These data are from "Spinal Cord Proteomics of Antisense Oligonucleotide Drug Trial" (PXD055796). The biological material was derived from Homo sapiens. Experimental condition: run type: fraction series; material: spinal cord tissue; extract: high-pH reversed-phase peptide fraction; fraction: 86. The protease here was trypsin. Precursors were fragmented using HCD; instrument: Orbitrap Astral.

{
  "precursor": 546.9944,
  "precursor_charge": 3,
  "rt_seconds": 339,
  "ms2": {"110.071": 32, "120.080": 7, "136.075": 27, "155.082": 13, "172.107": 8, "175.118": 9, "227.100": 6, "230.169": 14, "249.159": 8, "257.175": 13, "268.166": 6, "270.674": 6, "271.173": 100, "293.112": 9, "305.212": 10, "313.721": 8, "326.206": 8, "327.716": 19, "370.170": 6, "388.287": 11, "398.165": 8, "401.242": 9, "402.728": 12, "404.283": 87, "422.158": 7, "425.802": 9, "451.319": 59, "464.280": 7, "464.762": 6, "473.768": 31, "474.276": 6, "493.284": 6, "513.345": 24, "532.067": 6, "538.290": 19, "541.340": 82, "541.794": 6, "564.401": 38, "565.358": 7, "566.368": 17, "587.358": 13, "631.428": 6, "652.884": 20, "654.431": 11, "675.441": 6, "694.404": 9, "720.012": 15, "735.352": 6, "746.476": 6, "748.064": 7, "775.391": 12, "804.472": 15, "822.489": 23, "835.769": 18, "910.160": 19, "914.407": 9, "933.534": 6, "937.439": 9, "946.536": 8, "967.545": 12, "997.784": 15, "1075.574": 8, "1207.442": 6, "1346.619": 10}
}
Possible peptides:
- [TMTpro]-VHIYEELK[TMTpro] (0.99)
Modified residues: a TMTpro tag on the N-terminus and a TMTpro tag on K8; Calculated mass: 1637.9638 Da; Backbone bonds with an ion: 7 of 7; Protein: TOM1-like protein 2 (TOM1L2, Q6ZVM7); Location: 138-145; Observed mass: 1637.961 Da
Fragment ions:
110.071  imm(H)
136.075  imm(Y)
271.173  b2²⁺
293.112  internal-YE
305.212  whole tag
327.716  b3²⁺
404.283  b1
422.158  internal-YEE
451.319  y1
464.762  b5-H2O²⁺
473.768  b5²⁺
493.284  y5²⁺
513.345  a2
538.290  b6²⁺
541.340  b2
564.401  y2
654.431  b3
675.441  y3-H2O
804.472  y4-H2O
822.489  y4
946.536  b5
967.545  y5-H2O
1075.574  b6